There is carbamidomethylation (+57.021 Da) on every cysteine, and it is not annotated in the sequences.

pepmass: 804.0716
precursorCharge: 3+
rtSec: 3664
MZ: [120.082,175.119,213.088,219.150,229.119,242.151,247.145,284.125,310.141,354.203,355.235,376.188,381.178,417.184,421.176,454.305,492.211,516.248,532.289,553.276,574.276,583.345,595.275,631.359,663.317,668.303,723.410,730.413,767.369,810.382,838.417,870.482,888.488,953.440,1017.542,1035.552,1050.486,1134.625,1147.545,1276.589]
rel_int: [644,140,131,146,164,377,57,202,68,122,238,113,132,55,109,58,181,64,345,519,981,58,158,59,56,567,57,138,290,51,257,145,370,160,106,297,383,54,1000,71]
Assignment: LQLVEFSAFVEPPDAVDSYQR (high)
Monoisotopic mass: 2409.1852 Da
Intensity explained: 88%
Protein's organism: Homo sapiens
Marked peaks: 120.082 (Imm-F), 175.119 (y1), 213.088 (int PD), 219.150 (int FV-CO), 229.119 (int VE), 242.151 (b2), 247.145 (int FV), 284.125 (int PDA), 310.141 (int PPD), 355.235 (b3), 376.188 (int VEF), 381.178 (int PPDA), 454.305 (b4), 553.276 (y4), 574.276 (y10^2), 583.345 (b5), 595.275 (int PPDAVD), 668.303 (y5), 730.413 (b6), 767.369 (y6), 838.417 (y7), 870.482 (b8-H2O), 888.488 (b8), 953.440 (y8), 1017.542 (b9-H2O), 1035.552 (b9), 1050.486 (y9), 1134.625 (b10), 1147.545 (y10), 1276.589 (y11)

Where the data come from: This sample is of Homo sapiens origin. Protein cleavage by trypsin. Peptides were fragmented with HCD.